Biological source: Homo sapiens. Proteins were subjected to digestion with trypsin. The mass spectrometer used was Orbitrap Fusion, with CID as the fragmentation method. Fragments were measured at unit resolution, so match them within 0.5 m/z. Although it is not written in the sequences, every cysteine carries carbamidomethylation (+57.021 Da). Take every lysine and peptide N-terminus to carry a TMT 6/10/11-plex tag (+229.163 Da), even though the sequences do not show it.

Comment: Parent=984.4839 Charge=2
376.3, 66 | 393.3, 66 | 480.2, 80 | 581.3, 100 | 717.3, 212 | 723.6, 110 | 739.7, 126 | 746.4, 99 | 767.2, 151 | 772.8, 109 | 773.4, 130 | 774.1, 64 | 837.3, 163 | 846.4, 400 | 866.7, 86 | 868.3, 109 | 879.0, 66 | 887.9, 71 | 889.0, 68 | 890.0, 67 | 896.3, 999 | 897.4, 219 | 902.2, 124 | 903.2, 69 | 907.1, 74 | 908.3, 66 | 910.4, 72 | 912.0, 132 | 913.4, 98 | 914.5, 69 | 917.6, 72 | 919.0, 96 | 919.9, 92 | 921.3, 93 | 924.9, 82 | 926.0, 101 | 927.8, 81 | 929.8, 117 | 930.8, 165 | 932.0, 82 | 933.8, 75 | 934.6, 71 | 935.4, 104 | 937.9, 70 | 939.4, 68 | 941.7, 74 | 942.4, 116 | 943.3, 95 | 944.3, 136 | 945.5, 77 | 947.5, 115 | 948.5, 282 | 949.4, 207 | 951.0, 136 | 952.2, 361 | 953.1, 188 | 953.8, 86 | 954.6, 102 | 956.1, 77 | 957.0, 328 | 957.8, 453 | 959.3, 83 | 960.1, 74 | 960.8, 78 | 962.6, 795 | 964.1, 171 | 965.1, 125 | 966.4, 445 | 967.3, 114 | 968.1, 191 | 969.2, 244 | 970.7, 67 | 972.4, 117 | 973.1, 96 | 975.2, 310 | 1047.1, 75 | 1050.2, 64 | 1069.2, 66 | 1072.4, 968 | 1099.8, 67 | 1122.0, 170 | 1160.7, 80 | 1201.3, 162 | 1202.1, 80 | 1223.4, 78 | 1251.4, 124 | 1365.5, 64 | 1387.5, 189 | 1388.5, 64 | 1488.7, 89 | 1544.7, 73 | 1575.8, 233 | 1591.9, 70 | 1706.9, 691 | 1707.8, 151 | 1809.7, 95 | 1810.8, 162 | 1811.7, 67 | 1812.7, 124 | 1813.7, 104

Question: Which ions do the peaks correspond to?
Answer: b1 at 393.3; b2 at 480.2; b3 at 581.3; y6 at 717.3; b4 at 767.2; y7 at 846.4; a5 at 868.3; b5 at 896.3; b5 M+1 at 897.4; y9 at 1072.4; y10 at 1201.3; y10 M+1 at 1202.1; a8 at 1223.4; b8 at 1251.4; b9 at 1365.5; y11 at 1387.5; y11 M+1 at 1388.5; y12 at 1488.7; y13 at 1575.8; b12 at 1706.9; b12 M+1 at 1707.8

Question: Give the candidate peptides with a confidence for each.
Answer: YSTWEPEENILDSR
How sure: secure
Runners-up: none